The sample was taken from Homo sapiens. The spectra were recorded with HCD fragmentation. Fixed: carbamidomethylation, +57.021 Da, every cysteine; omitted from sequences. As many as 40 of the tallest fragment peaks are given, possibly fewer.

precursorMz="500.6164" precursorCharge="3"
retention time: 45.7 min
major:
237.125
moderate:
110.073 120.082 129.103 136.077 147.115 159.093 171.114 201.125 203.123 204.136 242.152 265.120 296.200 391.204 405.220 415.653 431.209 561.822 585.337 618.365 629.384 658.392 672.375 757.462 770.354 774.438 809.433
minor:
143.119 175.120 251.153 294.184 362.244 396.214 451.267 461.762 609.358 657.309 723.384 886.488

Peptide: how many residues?
14 residues long.

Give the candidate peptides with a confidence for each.
TYISLLHSPGNIGK, probability 0.99

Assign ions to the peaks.
110.073 H immonium | 129.103 y1-H2O | 136.077 Y immonium | 143.119 IG-CO internal | 147.115 y1 | 171.114 IG internal | 201.125 IS internal | 204.136 y2 | 237.125 a2 | 251.153 LH internal | 265.120 b2 | 396.214 y8-H2O(2+) | 405.220 y8(2+) | 451.267 SLLH internal | 461.762 y9(2+) | 561.822 y11(2+) | 585.337 y6 | 609.358 y12-H2O(2+) | 618.365 y12(2+) | 672.375 y7 | 809.433 y8